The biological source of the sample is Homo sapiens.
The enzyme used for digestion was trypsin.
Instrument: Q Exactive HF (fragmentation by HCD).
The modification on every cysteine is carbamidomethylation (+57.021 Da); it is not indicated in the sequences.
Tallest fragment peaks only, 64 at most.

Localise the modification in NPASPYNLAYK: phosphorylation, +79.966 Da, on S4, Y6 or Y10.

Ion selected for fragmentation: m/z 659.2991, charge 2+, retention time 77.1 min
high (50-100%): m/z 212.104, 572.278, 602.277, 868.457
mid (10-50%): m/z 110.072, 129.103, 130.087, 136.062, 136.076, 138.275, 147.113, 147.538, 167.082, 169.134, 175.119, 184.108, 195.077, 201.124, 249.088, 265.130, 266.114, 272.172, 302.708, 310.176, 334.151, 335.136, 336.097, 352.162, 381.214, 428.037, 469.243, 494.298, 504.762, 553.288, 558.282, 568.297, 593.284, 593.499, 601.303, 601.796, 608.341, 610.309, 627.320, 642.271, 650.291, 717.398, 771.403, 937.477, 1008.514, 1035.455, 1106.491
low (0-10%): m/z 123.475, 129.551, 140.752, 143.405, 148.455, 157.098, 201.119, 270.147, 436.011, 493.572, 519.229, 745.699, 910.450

The site is S4, and the peptide is written NPAS(+79.97)PYNLAYK. The site that agrees with y6 at 771.403 and y7 at 868.457 is S4 and not Y6. Agreement with y2 at 310.176, y3 at 381.214 and y7 at 868.457 is found for S4 but not for Y10.

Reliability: confident, 99%
Peak identities:
m/z 868.457: y7
m/z 602.277: y10++
m/z 212.104: b2
m/z 266.114: b3-NH3
m/z 937.477: y8-H3PO4
m/z 310.176: y2
m/z 129.103: y1-H2O
m/z 147.113: y1
m/z 352.162: b4-H3PO4
m/z 1035.455: y8
m/z 136.076: imm(Y)
m/z 130.087: y1-NH3
m/z 469.243: y8-H3PO4++
m/z 1008.514: y9-H3PO4
m/z 553.288: y10-H3PO4++
m/z 381.214: y3
m/z 608.341: y5
m/z 195.077: b2-NH3
m/z 184.108: a2
m/z 1106.491: y9
m/z 494.298: y4
m/z 265.130: b3-H2O
m/z 336.097: PAS(+79.97) internal
m/z 650.291: precursor-H2O++
m/z 504.762: y9-H3PO4++
m/z 771.403: y6
m/z 610.309: precursor-H3PO4++
m/z 910.450: b9-H3PO4